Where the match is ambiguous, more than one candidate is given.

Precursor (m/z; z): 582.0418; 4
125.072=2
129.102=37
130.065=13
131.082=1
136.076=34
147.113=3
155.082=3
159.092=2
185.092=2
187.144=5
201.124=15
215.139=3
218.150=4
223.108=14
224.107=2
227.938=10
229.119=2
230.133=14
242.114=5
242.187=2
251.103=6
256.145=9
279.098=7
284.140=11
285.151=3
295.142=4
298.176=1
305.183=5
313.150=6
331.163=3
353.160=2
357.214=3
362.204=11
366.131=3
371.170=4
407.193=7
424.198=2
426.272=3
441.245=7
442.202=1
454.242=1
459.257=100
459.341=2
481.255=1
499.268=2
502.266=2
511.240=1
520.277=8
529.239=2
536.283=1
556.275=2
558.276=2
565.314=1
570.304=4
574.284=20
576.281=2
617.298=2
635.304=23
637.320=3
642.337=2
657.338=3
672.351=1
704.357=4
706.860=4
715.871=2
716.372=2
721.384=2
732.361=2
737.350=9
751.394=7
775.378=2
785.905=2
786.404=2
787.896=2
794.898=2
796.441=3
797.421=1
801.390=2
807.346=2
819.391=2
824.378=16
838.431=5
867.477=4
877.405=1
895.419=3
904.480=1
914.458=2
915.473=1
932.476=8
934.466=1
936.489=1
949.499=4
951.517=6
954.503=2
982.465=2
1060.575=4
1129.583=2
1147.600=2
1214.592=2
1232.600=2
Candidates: {"DIKYDPSLKPWSASYDPGSAK": 0.99}
Modified residues: none; Molecular formula: C106H157N25O34; Precursor mass error: +2.4 ppm
Annotated peaks:
459.26 y5
129.10 y1-H2O
136.08 immonium Y
635.30 b5
574.28 y6
824.38 y8
201.12 a2
223.11 internal-SY-CO
230.13 y5++
284.14 internal-PW
362.20 y4
256.15 internal-PW-CO
737.35 y7
520.28 b4
932.48 b8
441.25 y5-H2O
407.19 internal-KYD
279.10 internal-YD
751.39 b13++
313.15 internal-PGSA
251.10 internal-SY
242.11 internal-PGS
305.18 y3
371.17 internal-PWS
218.15 y2
706.86 b12-H2O++
1060.58 b9
570.30 b10-H2O++
426.27 internal-PSLK
147.11 y1
366.13 internal-SYD
895.42 y9
155.08 internal-PG
357.21 b3
499.27 internal-KPWS
807.35 y8-NH3
716.37 b12++ 13C
353.16 internal-PWS-H2O
914.46 b8-H2O
502.27 b4-H2O
229.12 b2
819.39 b7
185.09 internal-PS
556.28 y6-H2O
529.24 internal-PWSAS
715.87 b12++
801.39 b7-H2O
732.36 b6
617.30 b5-H2O
786.40 b14-NH3++
982.47 y10
242.19 internal-IK
159.09 immonium W
785.91 b14-H2O++
794.90 b14++
877.41 y9-H2O
672.35 b11++
904.48 a8
298.18 internal-PSL

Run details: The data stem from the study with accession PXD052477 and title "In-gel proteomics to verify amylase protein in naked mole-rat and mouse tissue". Species listed for the study: Mus musculus and Heterocephalus glaber. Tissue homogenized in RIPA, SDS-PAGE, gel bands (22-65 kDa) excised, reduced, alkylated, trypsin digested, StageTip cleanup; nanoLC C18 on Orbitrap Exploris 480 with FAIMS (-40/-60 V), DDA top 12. The sample: extract: in-gel tryptic digest. The peptides result from digestion with trypsin. For these measurements the instrument was Orbitrap Exploris 480 and fragmentation was done by HCD.